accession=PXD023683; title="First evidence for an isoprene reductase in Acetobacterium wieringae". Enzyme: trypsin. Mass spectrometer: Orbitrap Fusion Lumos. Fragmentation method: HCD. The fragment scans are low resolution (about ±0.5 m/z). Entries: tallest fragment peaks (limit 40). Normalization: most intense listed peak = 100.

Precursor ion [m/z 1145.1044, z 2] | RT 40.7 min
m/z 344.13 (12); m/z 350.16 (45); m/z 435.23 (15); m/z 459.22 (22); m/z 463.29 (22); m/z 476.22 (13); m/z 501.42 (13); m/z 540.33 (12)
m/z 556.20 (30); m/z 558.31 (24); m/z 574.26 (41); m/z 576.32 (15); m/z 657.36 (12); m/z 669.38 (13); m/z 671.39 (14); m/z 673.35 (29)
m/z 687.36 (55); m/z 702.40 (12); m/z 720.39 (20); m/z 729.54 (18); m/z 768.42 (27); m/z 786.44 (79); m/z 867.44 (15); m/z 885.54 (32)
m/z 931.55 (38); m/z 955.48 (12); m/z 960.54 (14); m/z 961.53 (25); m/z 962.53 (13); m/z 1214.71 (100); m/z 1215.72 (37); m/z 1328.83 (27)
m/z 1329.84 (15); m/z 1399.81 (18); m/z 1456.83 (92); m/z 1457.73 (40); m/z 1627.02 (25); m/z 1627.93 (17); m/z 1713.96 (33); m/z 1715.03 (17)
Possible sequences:
1. AYDILSGIGANPSVSDVEAGLIK (confidence 99%)
Mods: none | Elemental formula: C101H165N25O35 | Precursor error: +1.9 ppm | Matched intensity: 61% | Backbone bonds with an ion: 12 of 22 | Order not fixed by the main ion series: A1-D3, P12-V14, S15-D16, V17-E18, A19-K23
Annotated peaks: 1214.71 y12, 1456.83 y15, 350.16 b3, 1457.73 y15 iso1, 931.55 y9, 1215.72 y12 iso1, 1713.96 y18, 1328.83 y13, 1627.02 y17, 961.53 b10, 558.31 b5-H2O, 463.29 b4, 720.39 b7, 729.54 y7, 1399.81 y14, 1715.03 y18 iso1, 1627.93 y17 iso1, 435.23 a4, 1329.84 y13 iso1, 576.32 b5, 962.53 b10 iso1, 501.42 y5, 702.40 b7-H2O